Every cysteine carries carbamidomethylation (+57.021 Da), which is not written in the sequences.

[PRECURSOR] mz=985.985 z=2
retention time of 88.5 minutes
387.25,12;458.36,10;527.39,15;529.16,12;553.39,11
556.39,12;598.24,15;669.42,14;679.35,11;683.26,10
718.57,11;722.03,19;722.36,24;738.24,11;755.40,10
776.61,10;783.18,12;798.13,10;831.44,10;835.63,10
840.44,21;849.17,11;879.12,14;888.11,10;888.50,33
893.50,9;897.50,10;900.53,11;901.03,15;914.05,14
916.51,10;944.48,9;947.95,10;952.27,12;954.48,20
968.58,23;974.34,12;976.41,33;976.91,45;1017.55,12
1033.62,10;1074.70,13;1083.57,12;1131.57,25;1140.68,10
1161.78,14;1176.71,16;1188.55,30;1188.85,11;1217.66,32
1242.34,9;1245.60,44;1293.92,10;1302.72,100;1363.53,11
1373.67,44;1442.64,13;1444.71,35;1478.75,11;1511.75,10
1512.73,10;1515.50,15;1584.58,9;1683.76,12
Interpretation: GVLDAAAAGGGGGEGGGGMAAVLR (almost certain, 99%)
Modified residues: none | Molecular formula: C80H135N27O29S | Explained intensity: 53% | Bond coverage: 14 of 23 | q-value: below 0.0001 | Protein: Phosphoribosyl-AMP cyclohydrolase domain-containing protein (AB1Y20_014438, A0AB34IEB8) | Protein's organism: Prymnesium parvum | Neutral mass: 1969.955 Da
Ion assignments: 387.25: y3; 458.36: y4; 527.39: b6; 598.24: b7; 669.42: b8; 755.40: a10; 831.44: y9; 840.44: b11; 888.50: y10; 897.50: b12; 954.48: b13; 976.91: prec-18(2+); 1017.55: y11; 1074.70: y12; 1083.57: b14; 1131.57: y13; 1140.68: b15; 1188.55: y14; 1245.60: y15; 1302.72: y16; 1373.67: y17; 1442.64: b19; 1444.71: y18; 1584.58: b21; 1683.76: b22

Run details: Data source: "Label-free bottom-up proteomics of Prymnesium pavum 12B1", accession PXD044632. Sample origin: Prymnesium parvum. Sample conditions: strain: 12B1; material: lyophilized cell pellet; extract: tryptic peptides (urea/SDS lysate). The sample was digested using trypsin. Acquisition details: instrument Orbitrap Fusion, fragmentation CID. Fragment masses are of low resolution, good to about 0.5 m/z.